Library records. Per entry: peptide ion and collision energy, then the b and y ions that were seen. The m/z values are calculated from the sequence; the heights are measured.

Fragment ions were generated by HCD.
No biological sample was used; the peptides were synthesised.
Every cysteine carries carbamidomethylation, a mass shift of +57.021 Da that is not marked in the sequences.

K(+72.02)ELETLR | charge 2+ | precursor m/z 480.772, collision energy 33
175.119|18 <y1>
288.203|5 <y2>
330.166|24 <b2>
389.251|18 <y3>
443.250|8 <b3>
518.293|28 <y4>
572.293|1 <b4>
631.377|100 <y5>
760.420|58 <y6>

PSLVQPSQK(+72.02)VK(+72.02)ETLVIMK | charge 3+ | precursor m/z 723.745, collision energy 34
147.113|53 <y1>
185.092|7 <b2>
278.153|14 <y2>
298.176|10 <b3>
391.237|38 <y3>
397.245|7 <b4>
490.306|17 <y4>
525.303|12 <b5>
704.438|16 <y6>
837.446|100 <b8>

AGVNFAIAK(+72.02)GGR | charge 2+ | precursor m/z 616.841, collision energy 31
129.066|4 <b2>
175.119|100 <y1>
228.134|49 <b3>
232.140|4 <y2>
289.162|1 <y3>
342.177|26 <b4>
489.246|2 <b5>
489.278|3 <y4>
560.315|15 <y5>
673.399|11 <y6>
744.436|15 <y7>
891.505|6 <y8>
1005.548|9 <y9>
1058.563|1 <b11>
1104.616|4 <y10>

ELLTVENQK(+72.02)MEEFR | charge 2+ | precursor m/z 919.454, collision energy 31
175.119|100 <y1>
243.134|90 <b2>
322.187|29 <y2>
356.218|34 <b3>
451.230|38 <y3>
520.247|4 <y7^2>
556.334|2 <b5>
580.273|21 <y4>
685.377|12 <b6>
711.313|37 <y5>
741.848|2 <y11^2>
911.429|29 <y6>
1039.488|21 <y7>
1127.594|2 <b9>
1153.531|57 <y8>
1282.573|87 <y9>
1381.642|10 <y10>
1482.689|27 <y11>

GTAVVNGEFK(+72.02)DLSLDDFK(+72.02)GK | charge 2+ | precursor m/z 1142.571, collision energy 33
147.113|28 <y1>
159.076|6 <b2>
204.134|32 <y2>
230.114|53 <b3>
329.182|92 <b4>
404.250|62 <y3>
428.250|15 <b5>
551.319|57 <y4>
666.346|48 <y5>
728.357|5 <b8>
781.373|54 <y6>
894.457|47 <y7>
981.489|100 <y8>
1094.573|62 <y9>
1209.600|79 <y10>
1409.716|46 <y11>
1556.784|46 <y12>
1685.827|9 <y13>
1742.848|31 <y14>
1856.891|26 <y15>
1955.960|15 <y16>

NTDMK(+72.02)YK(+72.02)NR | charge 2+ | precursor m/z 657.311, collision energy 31
175.119|20 <y1>
216.098|72 <b2>
289.162|23 <y2>
326.674|1 <y4^2>
331.125|22 <b3>
426.732|8 <y5^2>
462.165|6 <b4>
489.278|37 <y3>
492.253|5 <y6^2>
513.234|1 <b7^2>
570.255|1 <b8^2>
600.290|4 <y8^2>
652.341|100 <y4>
825.345|1 <b6>
852.457|63 <y5>
983.498|46 <y6>
1098.525|62 <y7>
1199.573|3 <y8>

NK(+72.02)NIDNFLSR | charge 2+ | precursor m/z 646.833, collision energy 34
175.119|56 <y1>
262.151|14 <y2>
315.166|52 <b2>
375.235|9 <y3>
429.209|15 <b3>
516.261|2 <b8^2>
522.303|10 <y4>
542.293|3 <b4>
636.346|36 <y5>
657.320|2 <b5>
751.373|42 <y6>
864.457|38 <y7>
978.500|100 <y8>
1118.548|2 <b9>
1178.616|3 <y9>

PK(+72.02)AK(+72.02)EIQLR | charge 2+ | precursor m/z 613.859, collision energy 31
175.119|58 <y1>
288.203|9 <y2>
298.176|56 <b2>
349.690|1 <b5^2>
369.213|26 <b3>
416.262|10 <y3>
429.756|1 <y6^2>
529.346|13 <y4>
565.332|6 <y8^2>
569.329|11 <b4>
658.388|19 <y5>
698.372|9 <b5>
811.456|8 <b6>
858.504|27 <y6>
929.541|100 <y7>
939.515|3 <b7>
1052.599|1 <b8>
1129.658|30 <y8>